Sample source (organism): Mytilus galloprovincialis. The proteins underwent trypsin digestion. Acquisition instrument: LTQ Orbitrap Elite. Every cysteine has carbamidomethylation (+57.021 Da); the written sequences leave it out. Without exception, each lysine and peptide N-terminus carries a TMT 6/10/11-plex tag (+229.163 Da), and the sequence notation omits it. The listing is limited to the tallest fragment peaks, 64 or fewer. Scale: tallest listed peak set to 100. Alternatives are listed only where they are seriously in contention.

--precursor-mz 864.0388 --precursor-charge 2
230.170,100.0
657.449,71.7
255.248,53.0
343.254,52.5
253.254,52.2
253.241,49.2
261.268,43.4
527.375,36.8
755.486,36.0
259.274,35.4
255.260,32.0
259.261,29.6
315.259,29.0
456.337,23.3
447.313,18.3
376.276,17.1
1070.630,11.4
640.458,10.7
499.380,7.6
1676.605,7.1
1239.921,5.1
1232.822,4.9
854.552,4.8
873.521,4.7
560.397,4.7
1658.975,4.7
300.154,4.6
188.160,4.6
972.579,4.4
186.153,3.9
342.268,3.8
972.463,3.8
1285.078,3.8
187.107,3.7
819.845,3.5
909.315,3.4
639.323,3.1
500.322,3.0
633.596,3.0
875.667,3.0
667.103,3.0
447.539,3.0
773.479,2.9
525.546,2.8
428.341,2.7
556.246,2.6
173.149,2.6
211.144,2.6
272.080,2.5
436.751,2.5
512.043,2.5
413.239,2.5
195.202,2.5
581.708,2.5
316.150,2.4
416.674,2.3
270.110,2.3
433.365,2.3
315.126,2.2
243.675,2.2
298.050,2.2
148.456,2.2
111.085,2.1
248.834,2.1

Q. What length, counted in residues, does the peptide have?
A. 12 residues.

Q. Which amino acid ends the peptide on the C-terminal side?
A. K, lysine.

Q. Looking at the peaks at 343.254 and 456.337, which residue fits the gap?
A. The spacing comes out at 113.083. That corresponds to leucine or isoleucine (L/I), residue mass 113.084.

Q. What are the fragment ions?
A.
- intact tag, 230.170
- int(AID), 300.154
- a1, 315.259
- int(DVT), 316.150
- b1, 343.254
- y1, 376.276
- int(IAID), 413.239
- a2, 428.341
- y2, 447.313
- b2, 456.337
- a3, 499.380
- b3, 527.375
- y3, 560.397
- b4, 640.458
- y4, 657.449
- b5, 755.486
- b6, 854.552
- y6, 873.521
- b8, 1070.630

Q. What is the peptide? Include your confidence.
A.
1) IIAIDVTDPLAK (prob. 0.99)

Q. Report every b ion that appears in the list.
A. b1, b2, b3, b4, b5, b6 and b8.

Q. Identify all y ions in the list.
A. y1, y2, y3, y4 and y6.

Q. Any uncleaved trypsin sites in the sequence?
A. No.

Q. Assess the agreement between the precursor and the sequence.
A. The computed m/z is 864.0396; the error is therefore -0.9 ppm.